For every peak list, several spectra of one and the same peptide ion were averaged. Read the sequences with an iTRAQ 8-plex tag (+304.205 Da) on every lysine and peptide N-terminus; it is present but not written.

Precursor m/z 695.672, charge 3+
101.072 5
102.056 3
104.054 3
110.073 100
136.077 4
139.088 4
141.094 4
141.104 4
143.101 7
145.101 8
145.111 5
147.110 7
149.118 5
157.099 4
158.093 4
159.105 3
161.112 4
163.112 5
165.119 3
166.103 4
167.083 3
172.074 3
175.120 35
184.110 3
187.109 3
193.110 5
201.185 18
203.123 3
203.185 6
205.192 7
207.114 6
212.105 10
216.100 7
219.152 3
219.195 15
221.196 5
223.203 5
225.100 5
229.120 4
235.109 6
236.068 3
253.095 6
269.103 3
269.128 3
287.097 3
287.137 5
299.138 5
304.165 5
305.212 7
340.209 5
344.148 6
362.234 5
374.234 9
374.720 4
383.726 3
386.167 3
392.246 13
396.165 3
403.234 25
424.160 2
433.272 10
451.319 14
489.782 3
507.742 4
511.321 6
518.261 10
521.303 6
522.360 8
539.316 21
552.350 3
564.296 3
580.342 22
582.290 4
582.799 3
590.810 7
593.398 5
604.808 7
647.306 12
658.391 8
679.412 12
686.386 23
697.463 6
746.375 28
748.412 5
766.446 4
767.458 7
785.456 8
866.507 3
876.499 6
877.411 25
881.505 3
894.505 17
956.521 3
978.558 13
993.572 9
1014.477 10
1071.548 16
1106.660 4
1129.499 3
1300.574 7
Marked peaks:
m/z 110.073: Imm-H
m/z 175.120: y1
m/z 746.375: y6
m/z 877.411: y7
m/z 403.234: y3
m/z 686.386: b3
m/z 539.316: b2
m/z 1071.548: b7
m/z 392.246: b1
m/z 647.306: y5
m/z 1014.477: y8
m/z 518.261: y4
m/z 658.391: a3
m/z 785.456: b4
m/z 604.808: b8++
m/z 305.212: intact tag
m/z 1300.574: y11
m/z 253.095: int DH
m/z 521.303: b2-H2O
m/z 344.148: int VED
m/z 511.321: a2
m/z 225.100: int DH-CO
m/z 304.165: y2
m/z 287.137: y2-NH3
m/z 507.742: y8++
m/z 158.093: y1-NH3
m/z 157.099: int VG
m/z 229.120: int VE
m/z 172.074: int GN
m/z 386.167: int VGND
m/z 102.056: Imm-E
m/z 104.054: Imm-M
m/z 956.521: b6
m/z 287.097: int GND
m/z 1129.499: y9
m/z 424.160: int GNDH
Match: SFFVGNDHMVEDVER, probability 99%
Formula: C84[13C]7H137N24[15N]O29S | Calculated monoisotopic mass: 2083.9940 Da | Explained intensity: 53% | Bonds covered: 13 of 14 | From protein: Fructose-1,6-bisphosphatase class 1 (fbp, P0A993) | Residues: 310-324 | Order not shown by the fragments: G5-N6

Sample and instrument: The origin of the sample is Escherichia coli. Fragmentation technique: HCD.